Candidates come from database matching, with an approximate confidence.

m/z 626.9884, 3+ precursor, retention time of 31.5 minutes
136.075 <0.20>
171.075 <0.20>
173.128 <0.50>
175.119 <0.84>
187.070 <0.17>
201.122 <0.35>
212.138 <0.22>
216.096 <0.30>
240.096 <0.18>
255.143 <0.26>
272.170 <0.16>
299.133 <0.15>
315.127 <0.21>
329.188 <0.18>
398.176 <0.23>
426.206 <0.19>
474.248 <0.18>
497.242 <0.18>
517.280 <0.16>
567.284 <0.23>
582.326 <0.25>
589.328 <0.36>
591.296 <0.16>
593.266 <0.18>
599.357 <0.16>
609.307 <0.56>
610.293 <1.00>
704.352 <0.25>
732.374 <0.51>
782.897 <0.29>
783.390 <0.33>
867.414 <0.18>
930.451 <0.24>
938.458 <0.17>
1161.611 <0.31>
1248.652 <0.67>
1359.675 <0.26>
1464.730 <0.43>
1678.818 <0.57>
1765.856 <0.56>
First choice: LSNTSQSTISTIERGER [near certain, 99%]
Modifications: none | Calculated monoisotopic mass: 1877.9443 Da | Mass error: -0.5 ppm | Explained intensity: 46% | Backbone bonds with an ion: 9 of 16 | Species: Priestia megaterium | Precursor neutral mass: 1877.943 Da
Peaks accounted for:
136.075 <0.20> [unknown]
171.075 <0.20> [unknown]
173.128 <0.50> [a2]
175.119 <0.84> [y1]
187.070 <0.17> [unknown]
201.122 <0.35> [b2]
212.138 <0.22> [unknown]
216.096 <0.30> [NT internal]
240.096 <0.18> [unknown]
255.143 <0.26> [unknown]
272.170 <0.16> [unknown]
299.133 <0.15> [unknown]
315.127 <0.21> [unknown]
329.188 <0.18> [unknown]
398.176 <0.23> [unknown]
426.206 <0.19> [unknown]
474.248 <0.18> [y8^2+]
497.242 <0.18> [unknown]
517.280 <0.16> [y4]
567.284 <0.23> [unknown]
582.326 <0.25> [unknown]
589.328 <0.36> [unknown]
591.296 <0.16> [unknown]
593.266 <0.18> [unknown]
599.357 <0.16> [unknown]
609.307 <0.56> [unknown]
610.293 <1.00> [unknown]
704.352 <0.25> [unknown]
732.374 <0.51> [y13^2+]
782.897 <0.29> [y14^2+]
783.390 <0.33> [unknown]
867.414 <0.18> [unknown]
930.451 <0.24> [y8-NH3]
938.458 <0.17> [unknown]
1161.611 <0.31> [y10]
1248.652 <0.67> [y11]
1359.675 <0.26> [y12-NH3]
1464.730 <0.43> [unknown]
1678.818 <0.57> [y15]
1765.856 <0.56> [y16]
Further peaks fit a co-eluting peptide: ADQAYDLETAR, 2+, precursor 626.79. Ions: 187.070 b2, 315.127 b3, 589.328 y5, 704.352 y6, 867.414 y7, 938.458 y8

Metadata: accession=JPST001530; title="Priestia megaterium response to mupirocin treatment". The sample derives from Priestia megaterium NBRC 15308 = ATCC 14581. The enzyme used for digestion was trypsin. The mass spectrometer was Q Exactive.